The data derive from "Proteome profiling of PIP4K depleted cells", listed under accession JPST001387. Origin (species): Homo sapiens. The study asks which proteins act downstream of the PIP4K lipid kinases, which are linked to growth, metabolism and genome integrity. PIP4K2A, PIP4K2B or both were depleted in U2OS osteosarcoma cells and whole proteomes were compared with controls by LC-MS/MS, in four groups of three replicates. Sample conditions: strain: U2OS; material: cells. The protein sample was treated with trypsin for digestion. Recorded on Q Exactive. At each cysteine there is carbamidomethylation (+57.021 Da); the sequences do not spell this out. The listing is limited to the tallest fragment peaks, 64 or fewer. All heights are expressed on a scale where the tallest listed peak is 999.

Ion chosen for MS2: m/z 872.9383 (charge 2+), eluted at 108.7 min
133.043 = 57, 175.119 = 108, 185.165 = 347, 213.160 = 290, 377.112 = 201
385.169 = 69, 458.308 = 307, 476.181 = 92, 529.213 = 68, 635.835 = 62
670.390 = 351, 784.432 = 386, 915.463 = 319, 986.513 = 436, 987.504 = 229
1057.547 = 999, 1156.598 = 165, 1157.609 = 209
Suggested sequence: LVTDCVAAMNPDAVLR
Assignment confidence: 99%
Alternative assignments: nothing close
Mods: only the fixed ones
Chemical formula: C73H125N21O24S2
Theoretical neutral mass: 1743.8648 Da
From protein: 3'(2'),5'-bisphosphate nucleotidase 1 (BPNT1, O95861)
Position in protein: 202-217
Organism: Homo sapiens
Residues the ladder does not order: L1-V2, T3-V6, A8-M9, P11-D12, A13-L15
Annotation:
y10+	1057.547
y9+	986.513
y7+	784.432
y6+	670.390
a2+	185.165
y4+	458.308
b2+	213.160
int(TDC)	377.112
y1+	175.119
int(VTDC)	476.181
immonium C(cam)	133.043